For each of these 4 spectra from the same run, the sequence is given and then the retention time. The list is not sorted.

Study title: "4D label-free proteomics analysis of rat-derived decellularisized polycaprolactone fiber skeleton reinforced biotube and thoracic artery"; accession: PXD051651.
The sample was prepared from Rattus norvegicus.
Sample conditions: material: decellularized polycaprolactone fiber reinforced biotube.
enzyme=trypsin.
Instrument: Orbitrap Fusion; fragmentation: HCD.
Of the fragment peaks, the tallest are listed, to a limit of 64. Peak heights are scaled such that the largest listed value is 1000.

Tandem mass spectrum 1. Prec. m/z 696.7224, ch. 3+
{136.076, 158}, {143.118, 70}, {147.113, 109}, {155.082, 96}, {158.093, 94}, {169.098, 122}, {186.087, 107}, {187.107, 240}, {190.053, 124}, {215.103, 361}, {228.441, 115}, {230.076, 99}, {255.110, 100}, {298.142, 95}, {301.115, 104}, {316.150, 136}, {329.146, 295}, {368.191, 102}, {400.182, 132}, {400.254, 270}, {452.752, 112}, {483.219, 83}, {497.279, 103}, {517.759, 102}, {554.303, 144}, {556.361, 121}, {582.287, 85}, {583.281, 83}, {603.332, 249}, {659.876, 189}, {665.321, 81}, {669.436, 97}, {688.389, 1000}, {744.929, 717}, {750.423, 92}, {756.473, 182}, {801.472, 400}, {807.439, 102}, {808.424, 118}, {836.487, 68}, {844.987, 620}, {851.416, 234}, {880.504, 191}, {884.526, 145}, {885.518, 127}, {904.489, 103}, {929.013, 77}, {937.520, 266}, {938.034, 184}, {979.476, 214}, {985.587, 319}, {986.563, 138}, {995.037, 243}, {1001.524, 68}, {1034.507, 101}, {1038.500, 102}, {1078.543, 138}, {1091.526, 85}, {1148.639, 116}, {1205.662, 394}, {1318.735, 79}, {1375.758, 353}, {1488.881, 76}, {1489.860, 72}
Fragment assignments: y13++ 688.389; y14++ 744.929; y16++ 844.987; y15++ 801.472; y11+ 1205.662; b2+ 215.103; y13+ 1375.758; y9+ 985.587; b3+ 329.146; y4+ 400.254; y18++ 937.520; y11++ 603.332; y19++ 995.037; a2+ 187.107; y17++ 880.504; y12++ 659.876; y7+ 756.473; immonium Y 136.076; y8+ 884.526; b4+ 400.182; y5+ 556.361; y10+ 1148.639; y1+ 147.113; internal NA 186.087; internal N(deam)NA 301.115; internal N(deam)N 230.076; y6+ 669.436; internal PG 155.082; internal NA-CO 158.093; b6-H2O+ 582.287; b6-NH3+ 583.281; y12+ 1318.735; y18-NH3++ 929.013; y16-NH3++ 836.487
Best candidate: VN(deam)NASLIGLGYTQSLRPGVK
Certainty: 0.98
RT: 67.2 min

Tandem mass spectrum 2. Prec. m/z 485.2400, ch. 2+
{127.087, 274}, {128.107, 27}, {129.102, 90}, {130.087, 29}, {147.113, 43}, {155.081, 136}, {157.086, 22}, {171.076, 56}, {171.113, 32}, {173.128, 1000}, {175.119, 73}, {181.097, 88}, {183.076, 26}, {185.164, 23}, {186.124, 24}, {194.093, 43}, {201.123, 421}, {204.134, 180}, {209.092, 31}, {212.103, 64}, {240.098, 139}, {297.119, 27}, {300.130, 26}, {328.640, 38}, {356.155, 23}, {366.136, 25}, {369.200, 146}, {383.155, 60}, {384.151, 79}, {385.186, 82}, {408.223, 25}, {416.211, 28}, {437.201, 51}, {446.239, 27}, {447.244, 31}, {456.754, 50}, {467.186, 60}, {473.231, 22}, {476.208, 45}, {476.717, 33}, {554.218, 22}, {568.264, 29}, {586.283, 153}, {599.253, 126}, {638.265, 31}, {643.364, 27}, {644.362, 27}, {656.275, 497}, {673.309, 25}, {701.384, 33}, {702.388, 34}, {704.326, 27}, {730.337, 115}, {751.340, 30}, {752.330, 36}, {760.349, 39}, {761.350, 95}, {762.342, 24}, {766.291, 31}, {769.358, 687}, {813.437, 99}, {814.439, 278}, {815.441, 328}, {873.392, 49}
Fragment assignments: a2+ 173.128; y7+ 769.358; y6+ 656.275; b2+ 201.123; y3+ 369.200; y5+ 599.253; y7++ 385.186; y1+ 175.119; y6++ 328.640; y7-NH3+ 752.330; internal LG 171.113; y6-H2O+ 638.265; y5++ 300.130
Best candidate: TVLGN(deam)DGHR
Certainty: 0.95
RT: 7.3 min

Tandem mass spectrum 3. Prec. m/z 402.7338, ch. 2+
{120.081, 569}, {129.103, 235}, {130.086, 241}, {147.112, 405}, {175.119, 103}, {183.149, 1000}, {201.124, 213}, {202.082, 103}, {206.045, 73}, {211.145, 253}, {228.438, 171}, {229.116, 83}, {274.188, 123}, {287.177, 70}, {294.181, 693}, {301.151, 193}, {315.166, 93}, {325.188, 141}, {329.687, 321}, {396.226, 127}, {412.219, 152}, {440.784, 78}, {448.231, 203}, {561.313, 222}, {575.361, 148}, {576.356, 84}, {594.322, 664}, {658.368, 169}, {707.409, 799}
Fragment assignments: a2+ 183.149; y6+ 707.409; y2+ 294.181; y5+ 594.322; immonium F 120.081; y1+ 147.112; b2+ 211.145; y1-NH3+ 130.086; y1-H2O+ 129.103; internal NSV 301.151; b6+ 658.368; b4+ 412.219; b3+ 325.188; internal NS 202.082; internal LNS 315.166
Best candidate: PLNSVFK
Certainty: 0.99
RT: 58.3 min

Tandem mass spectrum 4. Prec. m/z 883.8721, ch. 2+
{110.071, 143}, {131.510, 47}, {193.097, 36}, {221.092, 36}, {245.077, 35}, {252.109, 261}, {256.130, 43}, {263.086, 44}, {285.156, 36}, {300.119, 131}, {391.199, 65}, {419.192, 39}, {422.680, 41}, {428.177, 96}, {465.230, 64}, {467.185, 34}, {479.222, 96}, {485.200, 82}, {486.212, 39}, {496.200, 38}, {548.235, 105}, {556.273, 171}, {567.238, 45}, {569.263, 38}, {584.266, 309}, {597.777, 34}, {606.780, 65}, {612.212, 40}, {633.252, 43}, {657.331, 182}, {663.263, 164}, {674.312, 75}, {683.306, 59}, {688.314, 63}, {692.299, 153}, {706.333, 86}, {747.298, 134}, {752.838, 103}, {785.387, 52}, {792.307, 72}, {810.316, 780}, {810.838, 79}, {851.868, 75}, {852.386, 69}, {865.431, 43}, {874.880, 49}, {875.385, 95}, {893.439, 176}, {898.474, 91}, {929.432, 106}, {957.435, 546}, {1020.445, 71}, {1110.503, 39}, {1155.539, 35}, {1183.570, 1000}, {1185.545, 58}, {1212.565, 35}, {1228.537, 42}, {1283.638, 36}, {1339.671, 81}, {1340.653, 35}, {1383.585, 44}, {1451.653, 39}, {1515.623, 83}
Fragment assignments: y7+ 810.316; b8+ 957.435; b2+ 252.109; b8-CH4SO+ 893.439; internal PTGYED 663.263; immonium H 110.071; b6+ 747.298; internal PTGYE 548.235; b13++ 752.838; b8++ 479.222; parent-H2O++ M+1 875.385; internal PHM(ox)NPL 706.333; y13+ 1515.623; y7-H2O+ 792.307; y9+ 1020.445; b11++ 606.780; b12++ 688.314; parent-H2O++ 874.880; y2+ 263.086; b5+ 633.252; internal PTG 256.130; b7++ 422.680; y5+ 612.212; b4+ 486.212; internal PTGY 419.192; b10-H2O++ 569.263; internal NPHM(ox) 496.200; internal GY 221.092; internal GY-CO 193.097; y2-H2O+ 245.077; b10+ 1155.539; b11+ 1212.565; b11-H2O++ 597.777
Best candidate: HNPHM(ox)NPLPTGYEDE
Certainty: 0.85
Also possible: HNP(ox)HMNPLPTGYEDE (confidence 0.15)
The peaks do not settle the modification site.
RT: 20.2 min